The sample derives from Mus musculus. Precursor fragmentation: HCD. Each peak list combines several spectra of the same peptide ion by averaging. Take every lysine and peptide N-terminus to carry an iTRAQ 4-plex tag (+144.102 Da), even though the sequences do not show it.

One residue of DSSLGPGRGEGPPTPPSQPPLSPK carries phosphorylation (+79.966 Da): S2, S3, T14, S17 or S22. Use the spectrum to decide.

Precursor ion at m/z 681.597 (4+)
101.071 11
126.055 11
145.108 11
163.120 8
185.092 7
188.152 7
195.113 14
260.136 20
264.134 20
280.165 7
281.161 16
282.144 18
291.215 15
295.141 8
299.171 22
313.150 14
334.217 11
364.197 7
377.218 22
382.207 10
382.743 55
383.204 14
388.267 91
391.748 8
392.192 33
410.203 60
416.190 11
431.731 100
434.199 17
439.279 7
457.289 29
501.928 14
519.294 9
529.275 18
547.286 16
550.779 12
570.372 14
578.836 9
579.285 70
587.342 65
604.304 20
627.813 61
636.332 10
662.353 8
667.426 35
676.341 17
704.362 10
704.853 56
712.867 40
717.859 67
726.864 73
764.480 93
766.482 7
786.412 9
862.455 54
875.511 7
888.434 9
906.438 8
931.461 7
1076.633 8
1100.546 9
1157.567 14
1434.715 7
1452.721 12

y5²⁺ at 383.204, y6²⁺ at 431.731 and y6 at 862.455 will fit S22 but will not fit S17. Take y5²⁺ at 383.204, y6²⁺ at 431.731 and y6 at 862.455: this evidence fits S22 and not T14. Ion(s) y6²⁺ at 431.731, b11²⁺ at 579.285 and b14²⁺ at 726.864: match for S22, no match for S3. The position is S22, as in DSSLGPGRGEGPPTPPSQPPLS(ph)PK.

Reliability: near certain, 99%
Assignments:
101.071 → imm(Q)
145.108 → whole tag
185.092 → PS internal
195.113 → PP internal
260.136 → b1
264.134 → PPS-H2O internal
282.144 → PPS internal
291.215 → y1
295.141 → PSQ-H2O internal
313.150 → PSQ internal
334.217 → y5-H3PO4²⁺
382.743 → y6-H3PO4²⁺
383.204 → y5²⁺
388.267 → y2
410.203 → PPSQ internal
416.190 → b3-H2O
431.731 → y6²⁺
434.199 → b3
457.289 → y3-H3PO4
519.294 → a4
529.275 → b4-H2O
547.286 → b4
550.779 → b10²⁺
570.372 → y4-H3PO4
579.285 → b11²⁺
587.342 → y10-H3PO4²⁺
604.304 → b5
627.813 → b12²⁺
636.332 → y10²⁺
667.426 → y5-H3PO4
676.341 → b13²⁺
717.859 → b14-H2O²⁺
726.864 → b14²⁺
764.480 → y6-H3PO4
862.455 → y6
931.461 → b18²⁺
1100.546 → b10
1157.567 → b11
1434.715 → b14-H2O
1452.721 → b14